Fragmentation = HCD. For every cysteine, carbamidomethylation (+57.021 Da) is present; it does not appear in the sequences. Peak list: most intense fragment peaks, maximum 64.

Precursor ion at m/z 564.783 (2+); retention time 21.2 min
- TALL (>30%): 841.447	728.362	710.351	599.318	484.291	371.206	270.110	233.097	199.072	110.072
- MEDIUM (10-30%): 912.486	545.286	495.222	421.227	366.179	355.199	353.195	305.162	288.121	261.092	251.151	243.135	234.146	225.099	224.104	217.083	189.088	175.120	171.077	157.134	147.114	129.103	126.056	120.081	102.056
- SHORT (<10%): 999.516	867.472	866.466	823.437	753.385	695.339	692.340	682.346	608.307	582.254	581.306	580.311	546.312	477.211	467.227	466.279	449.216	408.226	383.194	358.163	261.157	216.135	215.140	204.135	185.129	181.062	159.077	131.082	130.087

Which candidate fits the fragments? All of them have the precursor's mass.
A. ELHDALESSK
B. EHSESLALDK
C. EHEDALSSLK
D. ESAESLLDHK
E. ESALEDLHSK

E

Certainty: firm, 99%
Peak labels: a1 102.056 | immonium H 110.072 | y1-H2O 129.103 | y1-NH3 130.087 | internal SA-CO 131.082 | y1 147.114 | internal AL-CO 157.134 | internal SA 159.077 | internal AL 185.129 | a2 189.088 | b2-H2O 199.072 | internal LE-CO 215.140 | y2-H2O 216.135 | b2 217.083 | internal HS 225.099 | y2 234.146 | internal LE 243.135 | internal LH 251.151 | b3-H2O 270.110 | b3 288.121 | y3-H2O 353.195 | internal LED 358.163 | internal DLH 366.179 | y3 371.206 | b4-H2O 383.194 | y7(2+) 421.227 | y4-H2O 466.279 | y4 484.291 | internal EDLH 495.222 | y5-H2O 581.306 | y5 599.318 | y6-H2O 710.351 | y6 728.362 | y7-H2O 823.437 | y7 841.447 | y8 912.486 | y9 999.516